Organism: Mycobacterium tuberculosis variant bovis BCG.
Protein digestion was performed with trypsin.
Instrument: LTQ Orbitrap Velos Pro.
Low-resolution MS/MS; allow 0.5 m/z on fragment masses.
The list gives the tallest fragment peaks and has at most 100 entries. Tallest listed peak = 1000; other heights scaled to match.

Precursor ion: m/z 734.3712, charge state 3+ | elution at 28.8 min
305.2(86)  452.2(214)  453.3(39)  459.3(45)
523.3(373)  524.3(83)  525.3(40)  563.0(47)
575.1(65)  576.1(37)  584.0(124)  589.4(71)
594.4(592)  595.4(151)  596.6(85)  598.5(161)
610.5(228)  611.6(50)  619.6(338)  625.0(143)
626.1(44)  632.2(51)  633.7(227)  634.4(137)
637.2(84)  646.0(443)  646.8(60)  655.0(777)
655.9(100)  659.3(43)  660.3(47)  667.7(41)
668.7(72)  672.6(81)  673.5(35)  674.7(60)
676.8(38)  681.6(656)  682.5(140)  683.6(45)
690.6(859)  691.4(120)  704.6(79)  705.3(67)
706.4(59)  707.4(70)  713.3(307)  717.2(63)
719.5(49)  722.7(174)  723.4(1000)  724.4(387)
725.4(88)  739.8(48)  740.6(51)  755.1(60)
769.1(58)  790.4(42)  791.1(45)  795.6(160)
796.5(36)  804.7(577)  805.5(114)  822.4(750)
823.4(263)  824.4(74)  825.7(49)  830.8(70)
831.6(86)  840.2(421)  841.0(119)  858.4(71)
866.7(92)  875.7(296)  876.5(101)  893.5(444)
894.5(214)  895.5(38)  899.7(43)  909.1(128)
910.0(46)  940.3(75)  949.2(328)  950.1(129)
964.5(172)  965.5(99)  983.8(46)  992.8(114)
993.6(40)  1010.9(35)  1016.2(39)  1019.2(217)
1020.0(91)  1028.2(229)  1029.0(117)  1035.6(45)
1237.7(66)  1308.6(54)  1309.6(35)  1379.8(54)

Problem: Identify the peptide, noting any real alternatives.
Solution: LGTLTNATHADAAAAVEAAM(ox)SAK (prob. 99%)

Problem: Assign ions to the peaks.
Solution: 305.2: y3+; 452.2: y4+; 453.3: y4+ iso1; 523.3: y5+; 524.3: y5+ iso1; 584.0: b12++; 594.4: y6+; 595.4: y6+ iso1; 610.5: b13-H2O++; 619.6: b13++; 646.0: b14-H2O++; 655.0: b14++; 681.6: b15-H2O++; 690.6: b15++; 705.3: y7-H2O+; 723.4: y7+; 724.4: y7+ iso1; 795.6: b17-H2O++; 804.7: b17++; 822.4: y8+; 823.4: y8+ iso1; 840.2: b18++; 858.4: y18++; 866.7: b19-H2O++; 875.7: b19++; 893.5: y9+; 894.5: y9+ iso1; 909.1: y19++; 949.2: b20++; 964.5: y10+; 992.8: b21++; 1016.2: y21++; 1019.2: b22-H2O++; 1028.2: b22++; 1035.6: y11+; 1237.7: b13+; 1308.6: b14+; 1309.6: b14+ iso1; 1379.8: b15+